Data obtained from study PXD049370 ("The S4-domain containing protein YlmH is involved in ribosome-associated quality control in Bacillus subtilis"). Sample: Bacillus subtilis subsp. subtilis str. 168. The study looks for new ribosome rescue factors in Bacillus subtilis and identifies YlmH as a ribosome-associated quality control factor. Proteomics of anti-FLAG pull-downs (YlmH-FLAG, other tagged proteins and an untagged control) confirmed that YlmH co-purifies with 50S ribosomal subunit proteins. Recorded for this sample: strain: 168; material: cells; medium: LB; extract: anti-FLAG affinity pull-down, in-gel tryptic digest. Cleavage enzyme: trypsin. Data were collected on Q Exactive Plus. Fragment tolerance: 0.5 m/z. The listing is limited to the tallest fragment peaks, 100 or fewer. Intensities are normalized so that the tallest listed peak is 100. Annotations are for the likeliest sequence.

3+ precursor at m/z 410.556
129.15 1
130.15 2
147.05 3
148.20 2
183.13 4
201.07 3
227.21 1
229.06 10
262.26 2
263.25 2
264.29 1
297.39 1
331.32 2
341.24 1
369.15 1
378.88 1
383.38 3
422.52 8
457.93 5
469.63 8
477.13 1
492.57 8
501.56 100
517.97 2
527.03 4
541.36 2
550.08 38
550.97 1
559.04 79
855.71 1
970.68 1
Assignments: 147.05 [y1 +K], 422.52 [y7^2], 457.93 [y8^2 +A], 501.56 [y9^2 +S], 559.04 [y10^2 +D], 229.06 [b2 +ID], 130.15 [y1-17], 201.07 [a2]
ID: IDSASHM(ox)IVLK
Estimated probability: 0.99
Could also be: none in contention
Theoretical neutral mass: 1228.6486 Da
Neutral mass: 1228.646 Da